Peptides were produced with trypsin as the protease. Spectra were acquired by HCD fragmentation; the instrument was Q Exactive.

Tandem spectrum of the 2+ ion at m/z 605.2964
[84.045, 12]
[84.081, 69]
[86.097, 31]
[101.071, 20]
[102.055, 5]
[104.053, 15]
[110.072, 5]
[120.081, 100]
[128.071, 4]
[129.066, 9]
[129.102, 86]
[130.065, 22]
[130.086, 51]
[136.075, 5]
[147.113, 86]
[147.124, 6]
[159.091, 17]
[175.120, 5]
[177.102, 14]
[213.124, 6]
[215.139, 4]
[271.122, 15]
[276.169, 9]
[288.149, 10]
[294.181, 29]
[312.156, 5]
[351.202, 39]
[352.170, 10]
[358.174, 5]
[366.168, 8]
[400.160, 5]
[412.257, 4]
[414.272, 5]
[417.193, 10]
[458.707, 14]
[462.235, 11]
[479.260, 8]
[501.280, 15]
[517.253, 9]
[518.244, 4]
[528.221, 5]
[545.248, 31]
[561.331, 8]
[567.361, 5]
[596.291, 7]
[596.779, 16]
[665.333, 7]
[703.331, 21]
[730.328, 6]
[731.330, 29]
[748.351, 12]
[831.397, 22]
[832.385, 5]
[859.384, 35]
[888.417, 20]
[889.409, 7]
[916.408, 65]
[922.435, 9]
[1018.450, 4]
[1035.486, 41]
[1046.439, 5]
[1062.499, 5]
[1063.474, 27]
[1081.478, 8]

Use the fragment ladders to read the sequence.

The uncharged mass of the precursor at m/z 605.2964 (2+) is 1208.578 Da.

y ladder, starting at 19.018 for water plus a proton, read from the C-terminus:
y1 147.113: +128.095 = K
y2 294.181: +147.068 = F
y3 351.202: +57.021 = G
y4 479.260: +128.058 = Q
y5 665.333: +186.073 = W
y7 922.435: +257.102 = maybe A + W, or C(+57.02) + P, or E + Q; order not shown
Final y -> MH+: 287.15 = maybe M + R; order not shown

From a start of one proton (1.007), the b ions read from the N-terminal end:
b2 288.149: +287.142 = maybe M + R, or T + W; order not shown
b3 417.193: +129.044 = E
b4 545.248: +128.055 = Q
b5 731.330: +186.082 = W
b6 859.384: +128.054 = Q
b7 916.408: +57.024 = G
b8 1063.474: +147.066 = F
Gap between the last b ion and the whole peptide (MH+, less water): 128.10 = K

Partial sequence: <287.142>EQWQGFK.

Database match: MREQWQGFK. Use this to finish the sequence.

- MR: calculated 287.142, observed 287.142
Calculated mass 1208.576 Da; observed 1208.578 Da.

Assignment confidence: very high
Annotation: {"84.045": "imm(E-H2O)", "84.081": "imm(K-NH3)", "101.071": "imm(Q)", "102.055": "imm(E)", "104.053": "imm(M)", "120.081": "imm(F)", "129.102": "y1-H2O", "130.086": "y1-NH3", "147.113": "y1", "159.091": "imm(W)", "271.122": "b2-NH3", "276.169": "y2-H2O", "288.149": "b2", "294.181": "y2", "351.202": "y3", "366.168": "b5²⁺", "400.160": "b3-NH3", "417.193": "b3", "458.707": "b7²⁺", "462.235": "y4-NH3", "479.260": "y4", "517.253": "a4", "528.221": "b4-NH3", "545.248": "b4", "596.291": "precursor-H2O²⁺", "596.779": "precursor-NH3²⁺", "665.333": "y5", "703.331": "a5", "731.330": "b5", "831.397": "a6", "859.384": "b6", "888.417": "a7", "916.408": "b7", "922.435": "y7", "1035.486": "a8", "1046.439": "b8-NH3", "1063.474": "b8"}